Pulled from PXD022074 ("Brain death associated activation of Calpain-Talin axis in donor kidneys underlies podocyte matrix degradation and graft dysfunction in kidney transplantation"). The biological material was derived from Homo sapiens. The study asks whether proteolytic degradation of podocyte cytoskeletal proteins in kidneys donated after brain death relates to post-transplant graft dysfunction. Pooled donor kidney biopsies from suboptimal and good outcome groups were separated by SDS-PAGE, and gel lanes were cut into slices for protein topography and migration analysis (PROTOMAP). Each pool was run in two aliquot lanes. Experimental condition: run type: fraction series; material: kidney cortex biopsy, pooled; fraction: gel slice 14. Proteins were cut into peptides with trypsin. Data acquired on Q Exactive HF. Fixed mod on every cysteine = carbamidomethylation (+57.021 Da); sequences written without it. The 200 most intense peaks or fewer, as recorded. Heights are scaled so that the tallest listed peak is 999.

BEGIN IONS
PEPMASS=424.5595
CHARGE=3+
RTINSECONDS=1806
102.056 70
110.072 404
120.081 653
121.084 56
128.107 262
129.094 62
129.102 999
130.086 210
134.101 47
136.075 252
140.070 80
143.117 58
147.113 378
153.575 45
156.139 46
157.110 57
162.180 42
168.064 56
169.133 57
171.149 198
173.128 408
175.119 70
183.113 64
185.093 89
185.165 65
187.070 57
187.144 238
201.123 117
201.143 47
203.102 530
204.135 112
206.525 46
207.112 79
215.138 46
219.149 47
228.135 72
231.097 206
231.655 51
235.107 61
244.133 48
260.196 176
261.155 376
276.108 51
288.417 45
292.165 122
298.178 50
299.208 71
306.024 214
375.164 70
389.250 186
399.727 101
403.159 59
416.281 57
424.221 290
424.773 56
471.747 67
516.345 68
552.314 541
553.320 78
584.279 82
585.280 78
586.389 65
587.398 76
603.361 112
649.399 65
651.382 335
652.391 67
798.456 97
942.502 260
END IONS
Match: VTEGSFVYKGGK - confident
Calculated monoisotopic mass: 1270.6558 Da; Intensity explained: 63%; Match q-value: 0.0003; Protein match: Rab GDP dissociation inhibitor beta (GDI2, P50395); Measured neutral mass: 1270.657 Da
Peak labels:
  129.102 y1-H2O
  120.081 imm(F)
  552.314 y5
  203.102 int TE-CO
  173.128 a2
  147.113 y1
  261.155 y3
  651.382 y6
  942.502 y9
  136.075 imm(Y)
  130.086 y1-NH3
  231.097 int TE
  389.250 y4
  292.165 int YK
  201.123 b2
  204.135 y2
  399.727 y7++
  798.456 y7
  207.112 int SF-CO
  553.320 y5 M+1
  102.056 imm(E)
  471.747 y9++
  652.391 y6 M+1
  183.113 b2-H2O
  235.107 int SF
  187.070 int EG
  121.084 imm(F) M+1
  244.133 y3-NH3